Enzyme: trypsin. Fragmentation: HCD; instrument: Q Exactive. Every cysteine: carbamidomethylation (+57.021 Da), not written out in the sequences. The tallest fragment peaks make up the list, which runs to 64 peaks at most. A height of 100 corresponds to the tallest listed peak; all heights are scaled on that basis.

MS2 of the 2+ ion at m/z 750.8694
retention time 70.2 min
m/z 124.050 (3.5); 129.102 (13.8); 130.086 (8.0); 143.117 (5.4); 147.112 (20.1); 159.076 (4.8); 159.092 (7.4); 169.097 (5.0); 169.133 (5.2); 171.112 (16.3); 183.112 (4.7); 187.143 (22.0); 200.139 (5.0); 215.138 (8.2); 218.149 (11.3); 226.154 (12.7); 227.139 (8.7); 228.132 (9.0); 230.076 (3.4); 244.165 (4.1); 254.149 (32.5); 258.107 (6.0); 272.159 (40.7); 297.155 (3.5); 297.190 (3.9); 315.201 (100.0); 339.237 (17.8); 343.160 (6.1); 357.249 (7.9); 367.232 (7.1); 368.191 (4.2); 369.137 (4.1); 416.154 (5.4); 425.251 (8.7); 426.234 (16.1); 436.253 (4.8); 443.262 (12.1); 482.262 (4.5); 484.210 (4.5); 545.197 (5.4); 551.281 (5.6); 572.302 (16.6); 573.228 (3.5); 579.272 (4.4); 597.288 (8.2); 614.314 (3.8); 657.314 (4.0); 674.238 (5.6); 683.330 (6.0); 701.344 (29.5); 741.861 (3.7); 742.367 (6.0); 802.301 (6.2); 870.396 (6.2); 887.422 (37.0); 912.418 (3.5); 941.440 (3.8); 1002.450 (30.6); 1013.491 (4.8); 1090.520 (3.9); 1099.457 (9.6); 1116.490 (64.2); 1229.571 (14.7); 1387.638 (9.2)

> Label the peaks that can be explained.
147.112 y1, 218.149 y2, 315.201 y3, 443.262 y4, 572.302 y5, 701.344 y6, 887.422 y7, 1002.450 y8, 1116.490 y9, 1229.571 y10, 1387.638 y12, 171.112 b2, 272.159 b3, 614.314 b6, 129.102 y1-H2O, 130.086 y1-NH3, 200.139 y2-H2O, 297.190 y3-H2O, 425.251 y4-H2O, 426.234 y4-NH3, 683.330 y6-H2O, 870.396 y7-NH3, 1099.457 y9-NH3, 254.149 b3-H2O, 367.232 b4-H2O, 482.262 b5-NH3, 597.288 b6-NH3, 143.117 a2, 244.165 a3, 741.861 precursor-H2O++, 159.076 internal GT, 169.097 internal PA, 187.143 internal TL-CO, 215.138 internal TL, 228.132 internal LN, 230.076 internal ND, 258.107 internal EQ, 297.155 internal QPA, 343.160 internal LND, 416.154 internal NDW, 545.197 internal NDWE, 573.228 internal WEEQ, 159.092 immonium W, 742.367 precursor-H2O++ M+1

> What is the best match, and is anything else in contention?
LGTLNDWEEQPAK
Estimated confidence: confident
Other candidates: none in contention

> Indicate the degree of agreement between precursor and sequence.
We calculate m/z 750.8701, so the error is -0.9 ppm.

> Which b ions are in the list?
b2, b3 and b6.